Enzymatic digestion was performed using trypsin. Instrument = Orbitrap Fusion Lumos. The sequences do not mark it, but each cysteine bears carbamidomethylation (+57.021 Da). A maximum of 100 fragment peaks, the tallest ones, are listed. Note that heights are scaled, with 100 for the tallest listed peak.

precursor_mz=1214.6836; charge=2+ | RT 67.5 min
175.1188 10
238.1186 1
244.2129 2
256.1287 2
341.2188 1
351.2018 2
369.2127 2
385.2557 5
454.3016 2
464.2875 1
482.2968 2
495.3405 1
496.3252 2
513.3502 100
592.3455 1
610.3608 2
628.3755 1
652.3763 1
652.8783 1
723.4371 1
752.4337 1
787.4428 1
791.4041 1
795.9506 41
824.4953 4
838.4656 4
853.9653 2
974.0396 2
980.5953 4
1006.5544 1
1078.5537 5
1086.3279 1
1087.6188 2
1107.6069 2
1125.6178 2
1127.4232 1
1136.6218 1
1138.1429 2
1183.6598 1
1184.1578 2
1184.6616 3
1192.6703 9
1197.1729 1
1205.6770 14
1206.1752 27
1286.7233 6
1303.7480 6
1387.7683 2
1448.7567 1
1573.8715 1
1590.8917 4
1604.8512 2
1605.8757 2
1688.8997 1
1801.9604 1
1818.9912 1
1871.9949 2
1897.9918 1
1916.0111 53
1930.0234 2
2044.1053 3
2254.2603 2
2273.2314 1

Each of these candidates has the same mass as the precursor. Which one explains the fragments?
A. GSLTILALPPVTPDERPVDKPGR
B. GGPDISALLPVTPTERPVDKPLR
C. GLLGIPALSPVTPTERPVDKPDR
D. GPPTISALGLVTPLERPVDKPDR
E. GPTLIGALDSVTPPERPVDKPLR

E; GPTLIGALDSVTPPERPVDKPLR. Matched ions (b and y): 2 for A, 11 for B, 4 for C, 2 for D and 25 for E.

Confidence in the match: confident
Assignments: 175.12 is y1, 238.12 is b3-H2O, 256.13 is b3, 341.22 is a4, 351.20 is b4-H2O, 369.21 is b4, 385.26 is y3, 454.30 is a5, 464.29 is b5-H2O, 482.30 is b5, 495.34 is y4-H2O, 496.33 is y4-NH3, 513.35 is y4, 592.35 is b7-H2O, 610.36 is b7, 628.38 is y5, 652.38 is y11²⁺, 652.88 is y11²⁺ iso1, 723.44 is b8, 752.43 is y13²⁺, 787.44 is y14-NH3²⁺, 795.95 is y14²⁺, 824.50 is y7, 838.47 is b9, 974.04 is y18²⁺, 980.60 is y8, 1006.55 is b11-H2O, 1107.61 is b12-H2O, 1125.62 is b12, 1205.68 is parent-H2O²⁺, 1206.18 is parent-NH3²⁺, 1286.72 is y11-NH3, 1303.75 is y11, 1387.77 is y12-NH3, 1448.76 is b15, 1573.87 is y14-NH3, 1590.89 is y14, 1604.85 is b16, 1688.90 is y15-NH3, 1818.99 is y16, 1897.99 is b19-H2O, 1916.01 is b19, 1930.02 is y18-NH3, 2044.11 is b20, 2254.26 is b22